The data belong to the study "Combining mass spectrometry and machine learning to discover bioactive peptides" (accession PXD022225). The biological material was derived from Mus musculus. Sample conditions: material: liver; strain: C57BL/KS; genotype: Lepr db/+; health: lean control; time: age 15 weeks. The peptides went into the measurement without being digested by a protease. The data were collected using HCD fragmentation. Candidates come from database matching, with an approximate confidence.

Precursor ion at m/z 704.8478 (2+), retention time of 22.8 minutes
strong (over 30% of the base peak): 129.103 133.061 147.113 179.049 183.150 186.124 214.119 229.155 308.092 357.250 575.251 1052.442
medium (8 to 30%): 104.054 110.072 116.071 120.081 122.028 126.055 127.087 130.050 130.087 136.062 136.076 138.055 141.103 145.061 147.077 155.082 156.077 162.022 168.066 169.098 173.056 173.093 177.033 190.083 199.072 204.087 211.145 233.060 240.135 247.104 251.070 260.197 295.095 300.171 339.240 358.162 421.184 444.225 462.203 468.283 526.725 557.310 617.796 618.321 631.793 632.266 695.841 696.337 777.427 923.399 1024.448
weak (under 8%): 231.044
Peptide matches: {"[Acetyl]-MMNGRPGHEPLK": "99%"}
Modified residues: acetylation on the N-terminus | Elemental formula: C59H97N19O17S2 | Mass error: +4.2 ppm | Explained intensity: 44% | Bond coverage: 6 of 11 | From protein: NADH dehydrogenase [ubiquinone] 1 subunit C2 (Ndufc2, Q9CQ54) | Protein's organism: Mus musculus | Observed mass: 1407.681 Da
Fragment assignments: {"147.113": "y1+", "260.197": "y2+", "357.250": "y3+", "777.427": "y7+", "618.321": "y11++", "632.266": "b5+", "923.399": "b8+", "462.203": "b8++", "1052.442": "b9+", "526.725": "b9++", "575.251": "b10++", "631.793": "b11++", "129.103": "y1-H2O+", "130.087": "y1-NH3+", "339.240": "y3-H2O+", "468.283": "y4-H2O+", "1024.448": "a9+", "695.841": "parent-H2O++", "696.337": "parent-NH3++", "421.184": "internal PGHE", "104.054": "immonium M", "110.072": "immonium H"}